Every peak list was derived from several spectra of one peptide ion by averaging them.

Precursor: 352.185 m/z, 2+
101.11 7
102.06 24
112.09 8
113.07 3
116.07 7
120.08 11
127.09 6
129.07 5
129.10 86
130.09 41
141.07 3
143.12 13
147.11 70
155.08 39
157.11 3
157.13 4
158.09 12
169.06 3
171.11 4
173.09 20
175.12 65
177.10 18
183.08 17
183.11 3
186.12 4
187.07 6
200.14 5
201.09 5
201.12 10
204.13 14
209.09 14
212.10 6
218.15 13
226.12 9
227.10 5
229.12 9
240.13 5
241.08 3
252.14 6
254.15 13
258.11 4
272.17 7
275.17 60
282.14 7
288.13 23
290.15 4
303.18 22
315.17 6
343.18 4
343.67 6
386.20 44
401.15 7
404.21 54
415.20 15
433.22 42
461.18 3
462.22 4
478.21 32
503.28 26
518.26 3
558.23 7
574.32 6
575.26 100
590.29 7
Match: EAVEGAK - 99%
Formula: C29H50N8O12
Monoisotopic mass: 702.3548 Da
Explained intensity: 47%
Species: Escherichia coli
Stretches of unproven order: none
Assignments:
- 147.11: y(1)
- 218.15: y(2)
- 275.17: y(3)
- 404.21: y(4)
- 503.28: y(5)
- 252.14: y(5)(2+)
- 574.32: y(6)
- 201.09: b(2)
- 129.10: y(1)-18
- 130.09: y(1)-17
- 200.14: y(2)-18
- 201.12: y(2)-17
- 386.20: y(4)-18
- 183.08: b(2)-18
- 282.14: b(3)-18
- 102.06: a(1)
- 173.09: a(2)
- 343.18: prec-18(2+)
- 343.67: prec-17(2+)
- 258.11: int. EGA
- 101.11: imm(K)

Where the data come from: The sample originates from Escherichia coli. The experiment used HCD for fragmentation.